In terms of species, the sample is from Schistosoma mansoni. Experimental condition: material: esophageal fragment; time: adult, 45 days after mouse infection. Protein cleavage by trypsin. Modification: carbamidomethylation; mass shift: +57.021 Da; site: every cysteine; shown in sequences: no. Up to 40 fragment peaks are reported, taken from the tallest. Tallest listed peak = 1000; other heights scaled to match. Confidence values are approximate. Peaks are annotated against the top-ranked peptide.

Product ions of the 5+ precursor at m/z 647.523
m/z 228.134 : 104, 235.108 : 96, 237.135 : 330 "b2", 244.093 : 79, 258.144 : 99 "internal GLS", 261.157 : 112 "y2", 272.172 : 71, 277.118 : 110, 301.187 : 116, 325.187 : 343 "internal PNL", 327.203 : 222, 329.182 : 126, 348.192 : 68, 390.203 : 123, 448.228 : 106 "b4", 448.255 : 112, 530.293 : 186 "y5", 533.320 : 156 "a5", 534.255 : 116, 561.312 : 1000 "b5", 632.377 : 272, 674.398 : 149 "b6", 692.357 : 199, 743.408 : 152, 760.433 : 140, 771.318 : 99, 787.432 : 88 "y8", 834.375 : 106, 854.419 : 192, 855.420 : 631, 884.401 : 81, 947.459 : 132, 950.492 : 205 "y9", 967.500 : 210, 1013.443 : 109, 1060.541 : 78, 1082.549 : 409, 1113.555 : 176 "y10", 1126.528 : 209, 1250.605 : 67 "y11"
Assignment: VHPNLIADQIEM[Oxidation]NHNQLHYYGLSPTANK (good)
PTMs: oxidation on M12
Molecular formula: C142H217N41O44S
Calculated mass: 3232.5724 Da
Explained intensity: 41%
Bond coverage: 10 of 27
Measured neutral mass: 3232.579 Da
Order not fixed by the main ion series: V1-H2, P3-N4, A7-L17, G21-S23, P24-A26, N27-K28
Looks chimeric with: TLTAGSHCEHDGKPYCQIPCYQALFGPK [z=5] - 301.187 = y3 | 448.255 = y4 | 632.377 = y6 | 760.433 = y7